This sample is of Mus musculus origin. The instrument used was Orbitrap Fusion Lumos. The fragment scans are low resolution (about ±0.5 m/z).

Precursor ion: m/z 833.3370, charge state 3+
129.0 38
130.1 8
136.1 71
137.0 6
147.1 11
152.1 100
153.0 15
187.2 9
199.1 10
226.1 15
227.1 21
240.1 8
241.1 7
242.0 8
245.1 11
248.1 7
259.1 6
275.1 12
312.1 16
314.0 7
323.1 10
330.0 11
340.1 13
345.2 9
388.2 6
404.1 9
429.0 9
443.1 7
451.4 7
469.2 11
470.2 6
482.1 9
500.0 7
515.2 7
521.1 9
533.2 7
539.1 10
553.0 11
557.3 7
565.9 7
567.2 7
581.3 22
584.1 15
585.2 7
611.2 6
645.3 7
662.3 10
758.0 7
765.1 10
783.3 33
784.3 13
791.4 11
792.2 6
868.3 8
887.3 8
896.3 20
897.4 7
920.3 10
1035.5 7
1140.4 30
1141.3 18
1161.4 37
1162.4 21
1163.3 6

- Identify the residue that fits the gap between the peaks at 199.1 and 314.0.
  The gap amounts to 114.9; the matching residue is aspartate (D) at residue mass 115.0.

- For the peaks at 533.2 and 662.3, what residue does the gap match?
  The interval measures 129.1 and matches glutamate (E), residue mass 129.0.

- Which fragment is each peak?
  129.0 y1-H2O; 147.1 y1; 199.1 b2; 275.1 y2; 314.0 b3; 429.0 b4; 515.2 y4-H2O; 533.2 y4; 539.1 b5-H2O; 557.3 b5; 581.3 y10-H3PO4(2+); 645.3 y5-NH3; 662.3 y5; 783.3 b7; 784.3 b7 13C; 791.4 y6; 792.2 y6 13C; 868.3 a8; 896.3 b8; 897.4 b8 13C; 920.3 y7; 1140.4 b10; 1141.3 b10 13C

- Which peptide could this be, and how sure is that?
  [-18.0106]-ESDDKPEIEDVGS[+79.9663]DEEEEEKK (prob. 99%)